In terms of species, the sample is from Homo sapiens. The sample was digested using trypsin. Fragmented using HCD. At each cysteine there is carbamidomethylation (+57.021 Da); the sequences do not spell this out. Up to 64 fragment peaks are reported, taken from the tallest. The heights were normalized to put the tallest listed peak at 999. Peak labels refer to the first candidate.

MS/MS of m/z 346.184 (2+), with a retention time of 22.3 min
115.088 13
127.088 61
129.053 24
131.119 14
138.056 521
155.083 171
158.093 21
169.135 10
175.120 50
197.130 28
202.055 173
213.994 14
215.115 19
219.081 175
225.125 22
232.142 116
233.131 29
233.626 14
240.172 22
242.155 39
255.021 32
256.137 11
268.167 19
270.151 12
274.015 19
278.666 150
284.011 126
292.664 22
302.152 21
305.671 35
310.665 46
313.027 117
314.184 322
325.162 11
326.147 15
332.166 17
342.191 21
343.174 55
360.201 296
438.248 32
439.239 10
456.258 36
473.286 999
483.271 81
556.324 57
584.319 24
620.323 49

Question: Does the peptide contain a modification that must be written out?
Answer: Yes, specifically oxidation on M2.

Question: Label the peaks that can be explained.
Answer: 175.120 y(1), 232.142 y(2), 360.201 y(3), 473.286 y(4), 620.323 y(5), 310.665 y(5)++, 219.081 b(2), 332.166 b(3), 158.093 y(1)-NH3, 215.115 y(2)-NH3, 342.191 y(3)-H2O, 343.174 y(3)-NH3, 456.258 y(4)-NH3, 556.324 y(5)-CH4SO, 278.666 y(5)-CH4SO++, 302.152 y(5)-NH3++, 155.083 b(2)-CH4SO, 268.167 b(3)-CH4SO, 314.184 prec-CH4SO++

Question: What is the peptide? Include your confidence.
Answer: AM(+15.99)LQGR
Conf.: 0.99

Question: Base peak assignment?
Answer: Ion y(4) is the peak at m/z 473.286: the last 4 residues (LQGR), charge 1+.

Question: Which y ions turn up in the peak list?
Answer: y1, y2, y3, y4 and y5.